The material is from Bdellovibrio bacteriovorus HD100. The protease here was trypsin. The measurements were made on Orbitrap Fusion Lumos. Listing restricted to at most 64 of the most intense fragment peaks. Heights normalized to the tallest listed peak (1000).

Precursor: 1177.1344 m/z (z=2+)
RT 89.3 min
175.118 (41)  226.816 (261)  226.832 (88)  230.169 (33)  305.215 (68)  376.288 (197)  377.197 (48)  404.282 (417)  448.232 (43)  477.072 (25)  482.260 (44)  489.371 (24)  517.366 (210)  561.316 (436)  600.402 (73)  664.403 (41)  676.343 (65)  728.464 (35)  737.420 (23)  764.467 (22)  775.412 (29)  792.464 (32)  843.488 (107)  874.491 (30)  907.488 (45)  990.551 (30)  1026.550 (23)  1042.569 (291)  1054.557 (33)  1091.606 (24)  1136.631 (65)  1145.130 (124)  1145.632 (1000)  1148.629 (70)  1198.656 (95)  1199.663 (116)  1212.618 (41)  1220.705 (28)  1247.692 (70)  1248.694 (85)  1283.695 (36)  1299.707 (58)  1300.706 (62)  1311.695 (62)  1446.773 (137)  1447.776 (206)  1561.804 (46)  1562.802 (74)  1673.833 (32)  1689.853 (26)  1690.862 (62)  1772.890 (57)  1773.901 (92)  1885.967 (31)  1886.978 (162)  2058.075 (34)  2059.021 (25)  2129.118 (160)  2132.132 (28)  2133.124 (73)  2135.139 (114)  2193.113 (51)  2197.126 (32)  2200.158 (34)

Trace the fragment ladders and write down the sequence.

At charge 2+, a precursor m/z of 1177.1344 gives a neutral mass of 2352.254 Da.

y ladder (C-terminus first), start = water + proton (19.018):
y1 175.118: +156.100 = R
y3 377.197: +202.079 = a mass that would fit A + M, or C + V, or T + T
y4 448.232: +71.035 = A
y5 561.316: +113.084 = L/I
y6 676.343: +115.027 = D
y7 775.412: +99.069 = V
y ion 1042.569: +267.157 = an open gap
y ion 1198.656: +156.087 = a mass that would fit R, or G + V
y ion 1299.707: +101.051 = T
y ion 1446.773: +147.066 = F
y ion 1561.804: +115.031 = D
y ion 1689.853: +128.049 = Q
Last y ion to MH+: 663.41 = an open gap

b ladder, read from the N-terminal end, beginning with a proton (1.007):
b1 404.282: +403.275 = V with the terminal +304.21
b2 517.366: +113.084 = L/I
b3 664.403: +147.037 = M(+15.99)
b4 792.464: +128.061 = Q
b5 907.488: +115.024 = D
b6 1054.557: +147.069 = F
b8 1212.618: +158.061 = a mass that would fit A + S, or G + T
b9 1311.695: +99.077 = V

Between the cleavages of b 1212.618 and y 1198.656, by the precursor mass: 57.01 = G

Putting the steps together: (tmtpro)-VLM(ox)QDFTGV<gap 267.157>VDLA<gap 202.079>R. This is not a full sequence. Any L could be I.

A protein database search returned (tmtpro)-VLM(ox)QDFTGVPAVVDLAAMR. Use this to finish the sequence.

267.157 = PAV (calculated 267.158)
202.079 = AM (calculated 202.078)
The whole peptide comes to 2352.251 Da, against 2352.254 measured.

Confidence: 99%
Fragment assignments: y1 175.118, y3 377.197, y4 448.232, y5 561.316, y6 676.343, y7 775.412, y10 1042.569, y12 1198.656, y13 1299.707, y14 1446.773, y15 1561.804, y16 1689.853, b1 404.282, b2 517.366, b3 664.403, b4 792.464, b5 907.488, b6 1054.557, b8 1212.618, b9 1311.695, y17-CH4SO 1772.890, b3-CH4SO 600.402, b4-CH4SO 728.464, b5-CH4SO 843.488, b6-CH4SO 990.551, b7-CH4SO 1091.606, b8-CH4SO 1148.629, b9-CH4SO 1247.692, a1 376.288, a2 489.371, a4 764.467, a9 1283.695, precursor-CH4SO 2+ 1145.130, int PAVVD 482.260, cleaved tag 305.215, y12 isotope 1199.663, b9-CH4SO isotope 1248.694, y13 isotope 1300.706, y14 isotope 1447.776, y15 isotope 1562.802, y17-CH4SO isotope 1773.901